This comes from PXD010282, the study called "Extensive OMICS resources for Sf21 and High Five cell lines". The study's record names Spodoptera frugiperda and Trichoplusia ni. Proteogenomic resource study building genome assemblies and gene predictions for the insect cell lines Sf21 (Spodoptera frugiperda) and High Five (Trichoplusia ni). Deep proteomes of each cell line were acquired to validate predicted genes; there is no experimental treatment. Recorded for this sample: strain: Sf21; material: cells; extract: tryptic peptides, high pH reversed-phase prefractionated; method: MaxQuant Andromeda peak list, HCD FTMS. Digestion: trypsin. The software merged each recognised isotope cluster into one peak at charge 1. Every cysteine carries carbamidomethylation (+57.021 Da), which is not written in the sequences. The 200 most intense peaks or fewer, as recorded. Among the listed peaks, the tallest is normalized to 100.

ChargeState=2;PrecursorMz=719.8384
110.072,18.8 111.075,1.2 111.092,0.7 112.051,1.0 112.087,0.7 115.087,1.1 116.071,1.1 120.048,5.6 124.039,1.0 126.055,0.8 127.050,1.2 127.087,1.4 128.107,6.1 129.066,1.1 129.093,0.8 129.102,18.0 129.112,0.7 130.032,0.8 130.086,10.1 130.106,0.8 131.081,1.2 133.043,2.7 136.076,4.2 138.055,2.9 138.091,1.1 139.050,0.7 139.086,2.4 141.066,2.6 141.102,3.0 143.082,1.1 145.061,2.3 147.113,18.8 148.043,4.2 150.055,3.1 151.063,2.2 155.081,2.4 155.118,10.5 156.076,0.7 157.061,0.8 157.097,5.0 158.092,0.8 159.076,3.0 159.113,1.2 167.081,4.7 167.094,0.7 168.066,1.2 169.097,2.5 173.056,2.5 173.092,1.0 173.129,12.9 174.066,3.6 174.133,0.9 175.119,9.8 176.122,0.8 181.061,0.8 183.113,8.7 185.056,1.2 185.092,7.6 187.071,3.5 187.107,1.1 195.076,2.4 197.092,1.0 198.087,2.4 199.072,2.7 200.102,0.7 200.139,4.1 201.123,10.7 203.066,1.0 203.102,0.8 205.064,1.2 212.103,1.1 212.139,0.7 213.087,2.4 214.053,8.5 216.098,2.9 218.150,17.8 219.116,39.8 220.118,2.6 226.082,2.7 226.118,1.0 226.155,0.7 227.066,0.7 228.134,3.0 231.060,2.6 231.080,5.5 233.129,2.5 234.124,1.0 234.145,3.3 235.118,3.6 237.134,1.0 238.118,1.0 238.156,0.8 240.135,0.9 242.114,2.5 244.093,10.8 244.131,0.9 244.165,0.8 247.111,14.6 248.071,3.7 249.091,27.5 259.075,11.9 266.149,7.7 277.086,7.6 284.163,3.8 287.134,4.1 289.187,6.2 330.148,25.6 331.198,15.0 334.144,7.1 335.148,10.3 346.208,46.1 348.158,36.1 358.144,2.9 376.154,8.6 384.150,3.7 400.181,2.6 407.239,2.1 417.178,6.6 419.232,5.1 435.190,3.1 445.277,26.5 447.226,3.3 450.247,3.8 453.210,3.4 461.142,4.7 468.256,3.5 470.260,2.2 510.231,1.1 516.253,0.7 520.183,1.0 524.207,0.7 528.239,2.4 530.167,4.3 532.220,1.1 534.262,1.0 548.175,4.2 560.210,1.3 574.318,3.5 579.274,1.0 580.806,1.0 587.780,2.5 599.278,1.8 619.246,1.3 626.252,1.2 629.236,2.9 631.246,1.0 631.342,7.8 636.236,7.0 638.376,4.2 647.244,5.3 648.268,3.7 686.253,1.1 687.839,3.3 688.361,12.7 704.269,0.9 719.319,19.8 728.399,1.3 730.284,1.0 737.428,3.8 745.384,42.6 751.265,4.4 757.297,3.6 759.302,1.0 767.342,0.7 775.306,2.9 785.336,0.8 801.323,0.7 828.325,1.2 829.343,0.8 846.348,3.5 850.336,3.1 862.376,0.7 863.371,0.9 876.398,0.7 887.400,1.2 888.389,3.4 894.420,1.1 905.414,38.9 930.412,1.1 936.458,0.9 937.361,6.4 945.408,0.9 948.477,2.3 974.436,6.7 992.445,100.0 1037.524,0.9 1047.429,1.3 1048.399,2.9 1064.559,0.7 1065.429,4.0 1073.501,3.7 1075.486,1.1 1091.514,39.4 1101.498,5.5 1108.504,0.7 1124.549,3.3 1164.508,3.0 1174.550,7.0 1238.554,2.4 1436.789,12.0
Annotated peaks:
mz,ion
147.113,y1 +K
218.150,y2 +A
289.187,y3 +A
346.208,y4 +G
445.277,y5 +V
574.318,y6 +E
631.342,y7 +G
688.361,y8 +G
745.384,y9 +G
905.414,y10 +C
453.210,y10^2+
992.445,y11 +S
1091.514,y12 +V
1238.554,y13 +M(+15.99)
201.123,b2 +VT
348.158,b3 +M(+15.99)
447.226,b4 +V
534.262,b5 +S
129.102,y1-H2O
130.086,y1-NH3
200.139,y2-H2O
887.400,y10-H2O
888.389,y10-NH3
974.436,y11-H2O
1073.501,y12-H2O
1174.550,y13-CH4SO
183.113,b2-H2O
330.148,b3-H2O
470.260,b5-CH4SO
516.253,b5-H2O
173.129,a2
419.232,a4
687.839,p-CH4SO^2+
115.087,int AA-CO
129.066,int GA
143.082,int AA
157.097,int VG
159.076,int GE-CO
159.113,int VS-CO
169.097,int VS-H2O
187.071,int GE
187.107,int VS
200.102,int GAA
219.116,int M(+15.99)V-CO
226.082,int GGE-H2O
228.134,int VGA
231.080,int TM(+15.99)-H2O
244.093,int GGE
247.111,int M(+15.99)V
248.071,int SC
249.091,int TM(+15.99)
334.144,int M(+15.99)VS
435.190,int TM(+15.99)VS
133.043,C(cam) immonium
174.133,a2 isotope
220.118,int M(+15.99)V-CO isotope
Leading candidate: VTM(+15.99)VSCGGGEVGAAK
Conf.: high
Molecular formula: C57H99N17O22S2; Theoretical neutral mass: 1437.6592 Da; Error: +2.1 ppm; Bonds covered: 13 of 14; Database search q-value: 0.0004; Stretches of unproven order: V1-T2